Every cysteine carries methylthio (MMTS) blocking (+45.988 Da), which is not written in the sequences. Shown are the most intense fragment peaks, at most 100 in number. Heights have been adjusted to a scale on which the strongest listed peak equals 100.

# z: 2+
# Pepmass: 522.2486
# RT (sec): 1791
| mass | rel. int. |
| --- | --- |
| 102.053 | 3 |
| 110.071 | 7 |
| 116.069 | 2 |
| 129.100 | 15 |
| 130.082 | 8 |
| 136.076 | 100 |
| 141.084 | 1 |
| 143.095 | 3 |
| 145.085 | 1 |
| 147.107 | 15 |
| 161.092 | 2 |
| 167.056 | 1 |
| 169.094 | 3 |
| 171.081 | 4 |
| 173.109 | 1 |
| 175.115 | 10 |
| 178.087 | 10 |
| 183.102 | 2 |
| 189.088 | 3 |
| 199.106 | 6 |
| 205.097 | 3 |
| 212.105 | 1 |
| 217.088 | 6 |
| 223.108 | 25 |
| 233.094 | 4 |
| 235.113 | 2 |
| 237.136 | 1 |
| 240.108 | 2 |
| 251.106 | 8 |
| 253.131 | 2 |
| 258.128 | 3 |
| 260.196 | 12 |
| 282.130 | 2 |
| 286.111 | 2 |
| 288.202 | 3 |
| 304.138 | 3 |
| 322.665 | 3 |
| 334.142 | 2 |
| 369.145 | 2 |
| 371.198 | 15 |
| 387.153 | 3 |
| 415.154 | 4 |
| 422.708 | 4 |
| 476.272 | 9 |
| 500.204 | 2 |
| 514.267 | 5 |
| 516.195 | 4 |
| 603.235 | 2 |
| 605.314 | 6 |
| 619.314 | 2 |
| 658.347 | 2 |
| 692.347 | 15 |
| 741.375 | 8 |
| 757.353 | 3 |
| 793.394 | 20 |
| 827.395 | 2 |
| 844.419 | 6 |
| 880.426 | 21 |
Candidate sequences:
* YSTSESEIK, 99%
Modifications: none; Molecular formula: C44H70N10O19; Monoisotopic mass: 1042.4819 Da; Precursor mass error: +0.7 ppm; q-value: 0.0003; Neutral mass: 1042.483 Da; Residues whose order the peaks leave open: S6-E7, I8-K9
Identified fragments:
136.076  Y immonium
161.092  internal-ST-CO
189.088  internal-ST
223.108  a2
233.094  b2-H2O
251.106  b2
260.196  y2
334.142  b3-H2O
476.272  y4
605.314  y5
692.347  y6
793.394  y7
880.426  y8

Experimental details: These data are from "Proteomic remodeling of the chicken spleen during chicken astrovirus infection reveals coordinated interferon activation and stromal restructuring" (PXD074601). The sample analysed here came from Gallus gallus. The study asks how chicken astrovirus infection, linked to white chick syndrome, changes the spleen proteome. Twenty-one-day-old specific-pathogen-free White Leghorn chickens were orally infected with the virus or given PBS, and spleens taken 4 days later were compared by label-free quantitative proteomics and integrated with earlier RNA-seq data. Experimental condition: strain: specific-pathogen-free White Leghorn; material: spleen; time: 4 days post-infection. The protease used was trypsin. Instrument used: Q Exactive.